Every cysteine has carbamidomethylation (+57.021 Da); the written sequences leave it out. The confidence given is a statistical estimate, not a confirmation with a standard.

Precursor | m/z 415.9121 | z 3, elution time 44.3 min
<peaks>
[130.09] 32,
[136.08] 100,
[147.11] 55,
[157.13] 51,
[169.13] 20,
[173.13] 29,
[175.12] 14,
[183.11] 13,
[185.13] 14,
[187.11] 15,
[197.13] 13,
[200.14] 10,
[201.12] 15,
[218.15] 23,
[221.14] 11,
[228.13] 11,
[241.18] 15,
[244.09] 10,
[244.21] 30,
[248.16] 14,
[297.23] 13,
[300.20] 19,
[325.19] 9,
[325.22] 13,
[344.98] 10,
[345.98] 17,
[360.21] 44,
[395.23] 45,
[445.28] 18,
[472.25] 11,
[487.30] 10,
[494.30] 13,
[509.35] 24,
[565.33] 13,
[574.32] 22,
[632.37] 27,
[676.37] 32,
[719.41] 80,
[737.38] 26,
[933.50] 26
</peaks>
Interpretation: ALKPVYENLAK
Confidence: 99%
Modified residues: none
Formula: C58H96N14O16
Mass error: +1.3 ppm
Explained intensity: 48%
Cleavages seen: 7 of 10
Source protein: protein disulfide-isomerase (EHI_110350, C4LU87)
Protein positions: 62-72
Taxon: Entamoeba histolytica
Neutral mass: 1244.714 Da
Peak labels:
m/z 147.11: y1 +K
m/z 218.15: y2 +A
m/z 445.28: y4 +NL
m/z 574.32: y5 +E
m/z 737.38: y6 +Y
m/z 933.50: y8 +PV
m/z 185.13: b2 +AL
m/z 509.35: b5 +KPV
m/z 130.09: y1-NH3
m/z 200.14: y2-H2O
m/z 201.12: y2-NH3
m/z 197.13: b4-NH3^2
m/z 157.13: a2
m/z 228.13: internal-NL
m/z 244.09: internal-EN
m/z 325.22: internal-KPV
m/z 136.08: immonium Y

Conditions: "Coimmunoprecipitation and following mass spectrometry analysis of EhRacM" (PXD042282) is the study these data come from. Sample origin: Entamoeba histolytica HM-1:IMSS. The sample: strain: HM-1:IMSS; material: trophozoites; genotype: empty vector (pEhEx-HA mock); treatment: DSP crosslinking; medium: BIS medium; extract: anti-HA co-immunoprecipitation eluate. Digestion protease: trypsin. The spectra were recorded on Orbitrap Fusion Lumos.